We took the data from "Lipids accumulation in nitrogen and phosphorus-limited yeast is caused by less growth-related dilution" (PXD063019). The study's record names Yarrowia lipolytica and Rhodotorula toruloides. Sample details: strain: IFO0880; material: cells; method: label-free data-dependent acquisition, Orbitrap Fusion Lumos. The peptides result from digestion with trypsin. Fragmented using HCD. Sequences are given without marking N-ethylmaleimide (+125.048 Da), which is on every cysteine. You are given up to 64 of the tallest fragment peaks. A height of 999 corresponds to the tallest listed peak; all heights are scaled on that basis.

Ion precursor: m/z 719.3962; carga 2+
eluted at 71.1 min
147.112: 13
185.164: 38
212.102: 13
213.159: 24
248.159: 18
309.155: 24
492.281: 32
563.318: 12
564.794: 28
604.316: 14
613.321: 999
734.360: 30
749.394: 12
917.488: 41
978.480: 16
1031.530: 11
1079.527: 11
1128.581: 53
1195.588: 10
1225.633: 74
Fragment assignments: 147.112 = y1; 185.164 = a2; 212.102 = int(PN); 213.159 = b2; 248.159 = y2; 309.155 = int(PPN); 492.281 = y4; 563.318 = y5; 564.794 = y10++; 604.316 = y11-H2O++; 613.321 = y11++; 749.394 = y6; 917.488 = y8; 1031.530 = y9; 1128.581 = y10; 1225.633 = y11
Shortlist: {"VLPPNPAWAPFTK": 0.99}
Modified residues: none | Formula: C71H104N16O16 | Monoisotopic mass: 1436.7816 Da | Error: -2.6 ppm | Intensity explained: 95% | Peptide ends: one end was not made by the enzyme | Residues the ladder does not order: V1-L2, P6-A7, P10-F11